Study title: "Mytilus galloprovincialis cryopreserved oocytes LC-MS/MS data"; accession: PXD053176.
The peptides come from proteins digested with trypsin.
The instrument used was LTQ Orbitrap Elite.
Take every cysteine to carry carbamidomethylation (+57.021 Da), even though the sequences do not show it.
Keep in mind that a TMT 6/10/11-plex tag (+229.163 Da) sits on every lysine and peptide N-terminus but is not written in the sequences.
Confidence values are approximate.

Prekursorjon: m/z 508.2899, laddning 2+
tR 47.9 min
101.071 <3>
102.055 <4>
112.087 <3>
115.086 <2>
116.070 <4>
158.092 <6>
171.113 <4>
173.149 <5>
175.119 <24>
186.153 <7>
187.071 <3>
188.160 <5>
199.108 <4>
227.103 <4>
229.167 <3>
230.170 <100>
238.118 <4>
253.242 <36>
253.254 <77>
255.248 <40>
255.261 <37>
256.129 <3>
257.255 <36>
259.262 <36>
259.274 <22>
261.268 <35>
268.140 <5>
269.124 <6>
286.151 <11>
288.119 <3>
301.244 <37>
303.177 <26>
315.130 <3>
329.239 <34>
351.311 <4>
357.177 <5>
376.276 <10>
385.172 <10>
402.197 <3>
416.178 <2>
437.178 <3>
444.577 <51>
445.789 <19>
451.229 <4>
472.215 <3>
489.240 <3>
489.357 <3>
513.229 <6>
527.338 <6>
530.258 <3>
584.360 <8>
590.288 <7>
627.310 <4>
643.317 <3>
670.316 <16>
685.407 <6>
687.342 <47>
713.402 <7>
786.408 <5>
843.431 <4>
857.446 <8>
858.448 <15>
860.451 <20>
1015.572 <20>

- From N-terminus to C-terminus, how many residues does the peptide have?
  Peptide length = 7 residues.

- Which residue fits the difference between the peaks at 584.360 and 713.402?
  The difference is 129.042, which corresponds to glutamate (E), residue mass 129.043.

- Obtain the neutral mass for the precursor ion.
  By the relation M = (m/z − 1.00728) × 2, M is 1014.565 Da.

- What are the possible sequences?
  #1 VPTGEQR | 0.99

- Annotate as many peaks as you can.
  230.170 cleaved tag; 687.342 y6; 301.244 a1; 329.239 b1; 303.177 y2; 175.119 y1; 1015.572 precursor; 670.316 y6-NH3; 286.151 y2-NH3; 385.172 internal-PTGE; 584.360 b4; 713.402 b5; 590.288 y5; 685.407 a5; 513.229 internal-PTGEQ; 527.338 b3; 158.092 y1-NH3; 238.118 internal-PTG-H2O; 102.055 imm E; 288.119 internal-TGE; 472.215 y4-NH3; 256.129 internal-PTG; 489.240 y4; 112.087 imm R-NH3; 315.130 internal-GEQ; 101.071 imm Q; 416.178 internal-TGEQ

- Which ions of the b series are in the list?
  b1, b3, b4 and b5.

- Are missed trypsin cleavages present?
  Missed sites: 0.

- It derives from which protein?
  RNA helicase (MGAL_10B000515, A0A8B6E1R9), residues 522 to 528; number of other genes with the same peptide: 3.